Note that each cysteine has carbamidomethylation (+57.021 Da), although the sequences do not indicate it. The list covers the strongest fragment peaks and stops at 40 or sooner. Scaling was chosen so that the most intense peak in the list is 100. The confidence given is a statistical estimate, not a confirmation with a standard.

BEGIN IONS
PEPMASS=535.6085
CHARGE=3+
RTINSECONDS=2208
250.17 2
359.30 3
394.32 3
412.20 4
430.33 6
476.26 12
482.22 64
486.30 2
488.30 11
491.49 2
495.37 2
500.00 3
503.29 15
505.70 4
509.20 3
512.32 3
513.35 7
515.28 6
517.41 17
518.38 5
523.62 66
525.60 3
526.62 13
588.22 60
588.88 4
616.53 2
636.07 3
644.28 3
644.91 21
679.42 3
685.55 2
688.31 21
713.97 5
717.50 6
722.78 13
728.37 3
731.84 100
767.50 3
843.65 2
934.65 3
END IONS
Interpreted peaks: 503.29: y4, 616.53: y5 +I, 717.50: y6 +T, 644.91: y12^2, 688.31: y13^2 +S, 731.84: y14^2 +S, 488.30: y14^3, 767.50: y15^2 +A, 430.33: b5, 495.37: b11^2, 722.78: y14-H2O^2, 412.20: b5-H2O, 513.35: b6-H2O, 588.22: b7 or y11^2
Leading candidate: AASSLTGDNATIPNHK[Label:13C(6)15N(2)] (prob. 99%)
Modifications: a heavy SILAC label on K16; Formula: C60[13C]6H109N19[15N]2O25; Calculated monoisotopic mass: 1603.8045 Da; Error: -0.5 ppm; Share of listed intensity explained: 53%; Cleavages seen: 8 of 15; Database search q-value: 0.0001; Taxon: Staphylococcus aureus; Precursor neutral mass: 1603.804 Da; Order not fixed by the main ion series: T6-A10, P13-K16

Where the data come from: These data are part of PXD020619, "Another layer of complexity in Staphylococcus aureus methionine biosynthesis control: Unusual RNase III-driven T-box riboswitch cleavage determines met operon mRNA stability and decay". This sample is of Staphylococcus aureus subsp. aureus str. Newman origin. The enzyme used for digestion was trypsin. Fragmentation by CID. Fragments were measured at unit resolution, so match them within 0.5 m/z.